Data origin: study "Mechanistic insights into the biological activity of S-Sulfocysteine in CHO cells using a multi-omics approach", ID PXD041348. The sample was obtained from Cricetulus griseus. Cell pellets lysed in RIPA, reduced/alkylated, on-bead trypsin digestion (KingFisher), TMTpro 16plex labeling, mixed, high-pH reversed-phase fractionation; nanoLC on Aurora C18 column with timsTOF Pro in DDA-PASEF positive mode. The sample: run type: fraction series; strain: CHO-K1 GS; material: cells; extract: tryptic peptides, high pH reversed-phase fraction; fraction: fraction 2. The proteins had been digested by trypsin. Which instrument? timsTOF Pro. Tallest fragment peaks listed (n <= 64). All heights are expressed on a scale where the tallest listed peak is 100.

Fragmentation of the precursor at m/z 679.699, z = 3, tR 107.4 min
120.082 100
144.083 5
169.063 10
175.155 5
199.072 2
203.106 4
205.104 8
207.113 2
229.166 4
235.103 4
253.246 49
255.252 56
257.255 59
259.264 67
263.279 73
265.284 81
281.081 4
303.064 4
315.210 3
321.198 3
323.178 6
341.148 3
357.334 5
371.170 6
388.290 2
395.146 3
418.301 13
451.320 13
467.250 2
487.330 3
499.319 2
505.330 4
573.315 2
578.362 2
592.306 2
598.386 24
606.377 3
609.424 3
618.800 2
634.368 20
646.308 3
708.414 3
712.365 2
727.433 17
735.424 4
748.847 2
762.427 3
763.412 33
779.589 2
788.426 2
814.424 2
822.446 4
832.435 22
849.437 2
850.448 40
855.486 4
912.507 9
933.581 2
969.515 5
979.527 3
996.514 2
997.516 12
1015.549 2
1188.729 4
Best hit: (tmtpro)-LSEESFQGQEFK(tmtpro)
Assignment confidence: 99%
Chemical formula: C79[13C]14H143N17[15N]4O29 | Calculated mass: 2036.0712 Da | Explained intensity: 38% | Bond coverage: 11 of 11 | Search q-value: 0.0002 | Protein: Methionine synthase (Mtr, G3HWD4) | Residues: 33-44 | Taxon: Cricetulus griseus | Precursor neutral mass: 2036.075 Da | Order taken from the database: none
Ion assignments: {"Imm-F": 120.082, "b5+": 850.448, "b4+": 763.412, "y2+": 598.386, "b5-H2O+": 832.435, "b3+": 634.368, "y3+": 727.433, "y1+": 451.320, "b1+": 418.301, "b6+": 997.516, "y5+": 912.507, "a6+": 969.515, "a4+": 735.424, "b2+": 505.330, "y4+": 855.486, "a3+": 606.377}